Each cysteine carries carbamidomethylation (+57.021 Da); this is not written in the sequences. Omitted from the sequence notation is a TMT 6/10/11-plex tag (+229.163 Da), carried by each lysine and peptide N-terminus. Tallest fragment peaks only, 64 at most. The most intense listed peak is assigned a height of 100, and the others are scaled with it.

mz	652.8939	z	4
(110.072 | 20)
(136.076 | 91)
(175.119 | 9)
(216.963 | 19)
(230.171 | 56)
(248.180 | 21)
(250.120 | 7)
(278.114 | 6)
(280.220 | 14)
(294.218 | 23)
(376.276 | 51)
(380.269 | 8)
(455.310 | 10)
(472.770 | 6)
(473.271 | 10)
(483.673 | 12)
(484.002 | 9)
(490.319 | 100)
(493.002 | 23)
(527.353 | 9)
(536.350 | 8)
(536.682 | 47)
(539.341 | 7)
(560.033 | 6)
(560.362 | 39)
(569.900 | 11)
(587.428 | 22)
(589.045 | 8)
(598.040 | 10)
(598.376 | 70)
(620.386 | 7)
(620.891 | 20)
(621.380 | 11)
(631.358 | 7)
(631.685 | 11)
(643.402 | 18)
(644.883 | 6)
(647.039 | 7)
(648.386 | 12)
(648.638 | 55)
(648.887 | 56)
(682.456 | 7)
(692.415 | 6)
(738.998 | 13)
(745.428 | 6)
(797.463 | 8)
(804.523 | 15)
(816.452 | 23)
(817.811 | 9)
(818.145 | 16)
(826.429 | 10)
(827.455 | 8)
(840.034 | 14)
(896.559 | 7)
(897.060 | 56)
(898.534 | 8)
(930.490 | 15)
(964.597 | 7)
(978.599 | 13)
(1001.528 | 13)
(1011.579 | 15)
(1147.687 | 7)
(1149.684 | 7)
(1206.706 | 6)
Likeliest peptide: KPPKPQLMANYYNK [very high]
Chemical formula: C110[13C]16H202N24[15N]4O28S | Precursor error: +3.2 ppm | Matched intensity: 70% | Protein match: Eukaryotic translation initiation factor 3 subunit A (Eif3a, Q1JU68) | Observed mass: 2607.546 Da | Order taken from the database: P2-K4, P5-Q6
What each peak is: 376.276 = y1; 490.319 = y2; 816.452 = y4; 930.490 = y5; 1001.528 = y6; 587.428 = b1; 294.218 = b1++; 569.900 = b4++; 380.269 = b4+++; 682.456 = b6++; 455.310 = b6+++; 738.998 = b7++; 493.002 = b7+++; 804.523 = b8++; 536.682 = b8+++; 840.034 = b9++; 560.362 = b9+++; 897.060 = b10++; 598.376 = b10+++; 978.599 = b11++; 648.386 = prec-H2O++++; 648.638 = prec-NH3++++; 250.120 = internal-NY-CO; 278.114 = internal-NY; 136.076 = immonium Y; 230.171 = cleaved tag; 648.887 = prec-NH3++++ iso1

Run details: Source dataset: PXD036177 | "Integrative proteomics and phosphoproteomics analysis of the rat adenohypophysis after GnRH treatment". Taxon: Rattus norvegicus. The sample: material: adenohypophysis; multiplexed conditions: negative control and GnRH (gonadorelin) treated. The protein sample was treated with trypsin for digestion. Mass spectrometer Q Exactive HF, fragmentation HCD.